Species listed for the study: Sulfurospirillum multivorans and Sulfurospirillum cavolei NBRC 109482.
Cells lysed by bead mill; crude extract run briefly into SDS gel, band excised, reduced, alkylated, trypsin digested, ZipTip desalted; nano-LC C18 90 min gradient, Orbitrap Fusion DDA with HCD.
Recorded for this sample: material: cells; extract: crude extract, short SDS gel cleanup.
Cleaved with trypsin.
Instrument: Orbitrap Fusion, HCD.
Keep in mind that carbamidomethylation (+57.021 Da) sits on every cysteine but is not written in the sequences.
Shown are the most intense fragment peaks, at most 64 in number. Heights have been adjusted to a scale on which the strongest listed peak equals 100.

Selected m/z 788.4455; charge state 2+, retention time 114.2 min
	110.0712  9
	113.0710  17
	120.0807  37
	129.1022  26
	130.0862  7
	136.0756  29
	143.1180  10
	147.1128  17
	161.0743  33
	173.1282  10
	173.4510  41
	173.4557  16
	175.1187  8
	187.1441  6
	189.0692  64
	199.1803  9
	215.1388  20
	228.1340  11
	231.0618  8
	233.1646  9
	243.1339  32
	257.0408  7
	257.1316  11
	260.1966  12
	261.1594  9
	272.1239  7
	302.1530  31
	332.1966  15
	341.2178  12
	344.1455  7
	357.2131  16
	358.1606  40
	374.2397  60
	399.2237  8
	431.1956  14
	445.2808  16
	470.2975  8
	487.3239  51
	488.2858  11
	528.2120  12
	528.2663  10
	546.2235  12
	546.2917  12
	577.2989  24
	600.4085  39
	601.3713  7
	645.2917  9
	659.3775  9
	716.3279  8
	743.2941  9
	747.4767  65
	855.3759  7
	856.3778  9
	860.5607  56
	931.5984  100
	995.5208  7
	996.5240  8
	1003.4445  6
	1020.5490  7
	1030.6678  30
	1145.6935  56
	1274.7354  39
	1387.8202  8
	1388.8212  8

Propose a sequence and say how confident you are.
GMLEDVALFIINLK, high

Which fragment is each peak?
147.1128  y(1) +K
260.1966  y(2) +L
374.2397  y(3) +N
487.3239  y(4) +I
600.4085  y(5) +I
747.4767  y(6) +F
860.5607  y(7) +L
931.5984  y(8) +A
1030.6678  y(9) +V
1145.6935  y(10) +D
1274.7354  y(11) +E
1387.8202  y(12) +L
189.0692  b(2) +GM
302.1530  b(3) +L
431.1956  b(4) +E
546.2235  b(5) +D
645.2917  b(6) +V
716.3279  b(7) +A
129.1022  y(1)-H2O
130.0862  y(1)-NH3
357.2131  y(3)-NH3
470.2975  y(4)-NH3
528.2120  b(5)-H2O
161.0743  a(2)
215.1388  internal-LE-CO
228.1340  internal-IN
233.1646  internal-LF-CO
243.1339  internal-LE
261.1594  internal-LF
332.1966  internal-ALF
341.2178  internal-IIN
344.1455  internal-EDV
358.1606  internal-LED
399.2237  internal-DVAL
445.2808  internal-ALFI
488.2858  internal-FIIN
120.0807  immonium F
1388.8212  y(12) iso1

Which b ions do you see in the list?
b2, b3, b4, b5, b6 and b7.

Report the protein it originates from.
DNA-directed RNA polymerase subunit alpha (rpoA, A0A2D3WEU9, Sulfurospirillum cavolei), residues 73 to 86; number of other genes with the same peptide: 1.